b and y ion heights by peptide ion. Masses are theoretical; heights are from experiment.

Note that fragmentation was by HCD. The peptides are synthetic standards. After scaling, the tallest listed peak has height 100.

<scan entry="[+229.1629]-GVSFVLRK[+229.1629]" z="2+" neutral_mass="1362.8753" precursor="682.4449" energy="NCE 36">
<moz>287.1917 376.2757 386.2601 446.3025 473.2921 494.8107 532.3768 539.3527 620.3605 645.4609</moz>
<intensity>61 100 42 4 37 9 9 4 68 7</intensity>
<ion>"b1+" "y1+" "b2+" "y5++" "b3+" "b7++" "y2+" "y7++" "b4+" "y3+"</ion>
</scan>

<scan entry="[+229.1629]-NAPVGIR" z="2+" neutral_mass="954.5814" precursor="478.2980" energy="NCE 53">
<moz>175.1190 271.1765 288.2030 344.2131 345.2245 415.2502 444.2929 512.3030 541.3456 611.3714 612.3828 668.3929</moz>
<intensity>52 8 2 67 13 100 3 11 5 8 5 5</intensity>
<ion>"y1+" "y5++" "y2+" "b1+" "y3+" "b2+" "y4+" "b3+" "y5+" "b4+" "y6+" "b5+"</ion>
</scan>

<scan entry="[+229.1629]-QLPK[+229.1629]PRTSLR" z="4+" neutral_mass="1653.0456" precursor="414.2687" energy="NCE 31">
<moz>175.1190 288.2030 358.2288 365.2219 375.2350 393.5973 395.2539 427.2799 432.9486 456.2906 463.3154 471.3128 476.2827 493.9852 592.3773 640.4162 648.9193 683.9322</moz>
<intensity>61 4 74 22 13 17 13 7 17 37 100 85 30 59 11 9 9 2</intensity>
<ion>"y1+" "y2+" "b1+" "y6++" "y3+" "b6+++" "y8+++" "b7+++" "y9+++" "b8+++" "b4++" "b2+" "y4+" "b9+++" "y8++" "b7++" "y9++" "b8++"</ion>
</scan>

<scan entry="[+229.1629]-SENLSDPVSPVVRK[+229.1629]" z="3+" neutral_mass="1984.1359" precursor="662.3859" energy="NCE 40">
<moz>317.2022 376.2757 414.2869 446.2448 457.8029 507.3371 532.3768 555.8635 560.2878 631.4453 656.8929 673.3718 760.4039 770.4564 805.4410 827.5665 834.9777 875.4308 914.5984 972.4836 1013.6669 1071.5520 1110.7196 1158.5840 1225.7466 1312.7786</moz>
<intensity>9 18 8 15 7 2 2 100 30 1 2 12 8 2 1 11 1 79 12 1 4 2 21 1 2 3</intensity>
<ion>"b1+" "y1+" "y5++" "b2+" "y6++" "y7++" "y2+" "y8++" "b3+" "y3+" "y10++" "b4+" "b5+" "y12++" "b13++" "y5+" "y13++" "b6+" "y6+" "b7+" "y7+" "b8+" "y8+" "b9+" "y9+" "y10+"</ion>
</scan>

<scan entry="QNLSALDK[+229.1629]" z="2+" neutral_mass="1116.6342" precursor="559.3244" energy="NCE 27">
<moz>243.1088 356.1928 376.2757 438.2736 443.2249 491.3027 495.2951 514.2620 604.3867 627.3461 675.4238 742.3730 762.4559 875.5400 989.5829</moz>
<intensity>46 32 49 4 9 100 3 6 97 3 65 3 100 38 4</intensity>
<ion>"b2+" "b3+" "y1+" "y6++" "b4+" "y2+" "y7++" "b5+" "y3+" "b6+" "y4+" "b7+" "y5+" "y6+" "y7+"</ion>
</scan>

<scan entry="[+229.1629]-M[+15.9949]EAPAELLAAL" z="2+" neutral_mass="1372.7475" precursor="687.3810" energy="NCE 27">
<moz>132.1019 203.1390 274.1761 387.2602 577.2853 745.3752 874.4178 987.5018 1100.5859 1171.6230</moz>
<intensity>5 11 8 3 19 5 100 81 14 5</intensity>
<ion>"y1+" "y2+" "y3+" "y4+" "b3+" "b5+" "b6+" "b7+" "b8+" "b9+"</ion>
</scan>

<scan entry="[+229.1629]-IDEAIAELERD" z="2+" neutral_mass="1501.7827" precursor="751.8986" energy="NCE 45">
<moz>134.0448 290.1459 343.2543 419.1885 458.2812 532.2725 587.3238 658.3609 661.3151 732.3522 771.4450 842.4821 845.4363 916.4734 971.5247 1045.5160 1084.6088 1160.5430 1213.6514</moz>
<intensity>2 48 29 8 68 30 65 100 5 8 44 28 5 12 19 23 1 7 2</intensity>
<ion>"y1+" "y2+" "b1+" "y3+" "b2+" "y4+" "b3+" "b4+" "y5+" "y6+" "b5+" "b6+" "y7+" "y8+" "b7+" "y9+" "b8+" "y10+" "b9+"</ion>
</scan>